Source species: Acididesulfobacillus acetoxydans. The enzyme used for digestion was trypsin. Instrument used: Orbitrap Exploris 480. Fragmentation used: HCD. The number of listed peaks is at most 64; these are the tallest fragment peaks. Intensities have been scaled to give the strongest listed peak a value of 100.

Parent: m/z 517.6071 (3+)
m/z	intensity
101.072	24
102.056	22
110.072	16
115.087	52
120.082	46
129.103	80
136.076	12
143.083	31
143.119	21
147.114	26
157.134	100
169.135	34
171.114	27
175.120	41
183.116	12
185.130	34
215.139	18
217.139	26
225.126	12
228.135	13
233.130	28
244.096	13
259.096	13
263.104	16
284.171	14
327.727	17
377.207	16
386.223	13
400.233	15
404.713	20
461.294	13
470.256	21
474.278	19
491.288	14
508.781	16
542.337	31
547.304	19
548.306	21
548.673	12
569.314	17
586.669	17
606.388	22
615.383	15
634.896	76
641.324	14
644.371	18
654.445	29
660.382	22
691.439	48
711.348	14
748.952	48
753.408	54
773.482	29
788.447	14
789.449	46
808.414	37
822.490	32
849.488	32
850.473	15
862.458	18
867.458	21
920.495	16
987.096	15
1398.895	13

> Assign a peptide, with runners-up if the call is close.
AAGLEELNPSVWHK
Probability: 99%

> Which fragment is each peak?
E immonium (102.056); H immonium (110.072); a2 (115.087); y1-H2O (129.103); b2 (143.083); y1 (147.114); y2 (284.171); y6++ (377.207); y3 (470.256); y4 (569.314); y6 (753.408); y7 (867.458)
Further peaks fit a co-eluting peptide: LMQIFPQR/2 at m/z 516.79, with y1 (175.120); y3 (400.233); y4 (547.304); y5 (660.382); y6 (788.447)